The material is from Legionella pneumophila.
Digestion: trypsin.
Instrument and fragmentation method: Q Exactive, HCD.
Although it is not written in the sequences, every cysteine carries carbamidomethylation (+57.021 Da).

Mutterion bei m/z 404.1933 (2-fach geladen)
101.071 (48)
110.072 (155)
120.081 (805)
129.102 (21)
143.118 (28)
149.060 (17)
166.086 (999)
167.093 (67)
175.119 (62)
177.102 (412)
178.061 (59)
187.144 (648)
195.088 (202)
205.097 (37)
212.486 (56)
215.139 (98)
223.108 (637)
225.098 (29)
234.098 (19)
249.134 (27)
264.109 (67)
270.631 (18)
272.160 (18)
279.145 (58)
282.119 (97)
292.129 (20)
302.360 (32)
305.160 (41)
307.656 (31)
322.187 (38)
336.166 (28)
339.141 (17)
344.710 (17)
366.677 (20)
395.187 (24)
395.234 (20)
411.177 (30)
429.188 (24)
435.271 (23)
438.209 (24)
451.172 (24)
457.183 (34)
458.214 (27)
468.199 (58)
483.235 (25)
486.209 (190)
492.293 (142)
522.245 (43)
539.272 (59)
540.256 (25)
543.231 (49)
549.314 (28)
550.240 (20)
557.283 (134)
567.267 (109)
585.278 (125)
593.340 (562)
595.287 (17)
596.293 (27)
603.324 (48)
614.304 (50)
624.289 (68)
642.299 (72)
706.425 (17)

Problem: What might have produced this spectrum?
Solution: GHSFGVGF
Match probability: 0.99

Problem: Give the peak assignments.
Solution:
110.072  imm. H
120.081  imm. F
166.086  y1
167.093  a2
195.088  b2
205.097  y2-H2O
223.108  y2
225.098  int(HS)
264.109  b3-H2O
282.119  b3
292.129  int(SFG)
366.677  y7-H2O^2
395.187  precursor-H2O^2
411.177  b4-H2O
429.188  b4
458.214  a5
468.199  b5-H2O
486.209  b5
557.283  a6
567.267  b6-H2O
585.278  b6
595.287  y6-H2O
614.304  a7
624.289  b7-H2O
642.299  b7

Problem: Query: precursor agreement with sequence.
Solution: Error in ppm: +1.1 (calculated m/z 404.1928).

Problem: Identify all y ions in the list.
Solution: y1 and y2.